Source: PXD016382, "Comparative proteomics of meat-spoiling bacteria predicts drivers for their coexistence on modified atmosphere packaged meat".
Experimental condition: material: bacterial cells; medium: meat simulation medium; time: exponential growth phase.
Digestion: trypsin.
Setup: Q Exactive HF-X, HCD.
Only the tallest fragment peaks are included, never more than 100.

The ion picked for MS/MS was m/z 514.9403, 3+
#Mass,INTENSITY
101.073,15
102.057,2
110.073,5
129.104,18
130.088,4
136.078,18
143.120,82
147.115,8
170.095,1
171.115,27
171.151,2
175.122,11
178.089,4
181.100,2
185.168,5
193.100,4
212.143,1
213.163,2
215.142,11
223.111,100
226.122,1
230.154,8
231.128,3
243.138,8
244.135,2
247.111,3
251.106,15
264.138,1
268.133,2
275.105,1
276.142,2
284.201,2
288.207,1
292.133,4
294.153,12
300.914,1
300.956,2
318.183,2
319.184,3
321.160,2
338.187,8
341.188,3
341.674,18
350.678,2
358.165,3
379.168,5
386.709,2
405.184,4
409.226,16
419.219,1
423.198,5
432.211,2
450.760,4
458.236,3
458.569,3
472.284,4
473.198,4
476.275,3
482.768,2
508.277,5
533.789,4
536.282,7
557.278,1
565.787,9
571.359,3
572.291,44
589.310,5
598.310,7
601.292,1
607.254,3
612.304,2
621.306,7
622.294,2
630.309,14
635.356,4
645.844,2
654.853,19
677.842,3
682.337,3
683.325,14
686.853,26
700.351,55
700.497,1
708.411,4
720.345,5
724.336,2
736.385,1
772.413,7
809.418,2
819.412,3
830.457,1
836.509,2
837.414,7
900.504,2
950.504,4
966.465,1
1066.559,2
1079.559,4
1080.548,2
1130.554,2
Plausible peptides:
1. AVLEDDKHVIEM(+15.99)K, 0.80
2. GLLEDDKHVIEM(+15.99)K, 0.15
Peak assignments for the first candidate:
mz,ion
147.115,y(1) +K
294.153,y(2) +M(+15.99)
423.198,y(3) +E
536.282,y(4) +I
635.356,y(5) +V
318.183,y(5)++
772.413,y(6) +H
386.709,y(6)++
900.504,y(7) +K
450.760,y(7)++
508.277,y(8)++ +D
565.787,y(9)++ +D
630.309,y(10)++ +E
686.853,y(11)++ +L
458.236,y(11)+++
736.385,y(12)++ +V
171.115,b(2) +AV
284.201,b(3) +L
129.104,y(1)-H2O
130.088,y(1)-NH3
230.154,y(2)-CH4SO
276.142,y(2)-H2O
405.184,y(3)-H2O
472.284,y(4)-CH4SO
708.411,y(6)-CH4SO
836.509,y(7)-CH4SO
476.275,y(8)-CH4SO++
533.789,y(9)-CH4SO++
557.278,y(9)-NH3++
598.310,y(10)-CH4SO++
621.306,y(10)-H2O++
654.853,y(11)-CH4SO++
677.842,y(11)-H2O++
143.120,a(2)
358.165,LED internal
473.198,LEDD internal
102.057,E immonium
110.073,H immonium
458.569,y(11)+++ iso1